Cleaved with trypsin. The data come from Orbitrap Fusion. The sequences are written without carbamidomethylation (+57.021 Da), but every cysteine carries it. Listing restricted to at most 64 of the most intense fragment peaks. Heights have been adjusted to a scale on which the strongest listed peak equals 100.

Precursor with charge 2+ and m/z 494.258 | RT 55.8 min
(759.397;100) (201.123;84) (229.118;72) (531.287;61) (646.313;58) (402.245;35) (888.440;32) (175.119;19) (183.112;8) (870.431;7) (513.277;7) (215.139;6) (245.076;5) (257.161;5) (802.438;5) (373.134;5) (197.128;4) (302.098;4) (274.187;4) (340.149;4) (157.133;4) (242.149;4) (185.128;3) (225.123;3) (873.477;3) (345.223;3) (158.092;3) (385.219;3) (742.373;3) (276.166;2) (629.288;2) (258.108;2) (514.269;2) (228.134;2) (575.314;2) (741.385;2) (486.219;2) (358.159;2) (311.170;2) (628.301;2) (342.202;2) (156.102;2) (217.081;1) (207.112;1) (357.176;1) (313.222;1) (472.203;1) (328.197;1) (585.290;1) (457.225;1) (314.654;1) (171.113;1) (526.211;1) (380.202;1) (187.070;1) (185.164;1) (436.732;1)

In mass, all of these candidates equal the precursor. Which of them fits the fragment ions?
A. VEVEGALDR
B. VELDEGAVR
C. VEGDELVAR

(B)

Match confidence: 99%
Peak annotations: [(175.119, "y1 +R"), (274.187, "y2 +V"), (345.223, "y3 +A"), (402.245, "y4 +G"), (531.287, "y5 +E"), (646.313, "y6 +D"), (759.397, "y7 +L"), (380.202, "y7^2"), (888.440, "y8 +E"), (229.118, "b2 +VE"), (342.202, "b3 +L"), (457.225, "b4 +D"), (158.092, "y1-NH3"), (257.161, "y2-NH3"), (328.197, "y3-NH3"), (385.219, "y4-NH3"), (513.277, "y5-H2O"), (628.301, "y6-H2O"), (629.288, "y6-NH3"), (314.654, "y6-H2O^2"), (741.385, "y7-H2O"), (742.373, "y7-NH3"), (870.431, "y8-H2O"), (201.123, "a2"), (171.113, "AV internal"), (187.070, "EG internal"), (217.081, "DE-CO internal"), (228.134, "GAV internal"), (245.076, "DE internal"), (258.108, "EGA internal"), (302.098, "DEG internal"), (340.149, "ELD-H2O internal"), (357.176, "EGAV internal"), (358.159, "ELD internal"), (373.134, "DEGA internal")]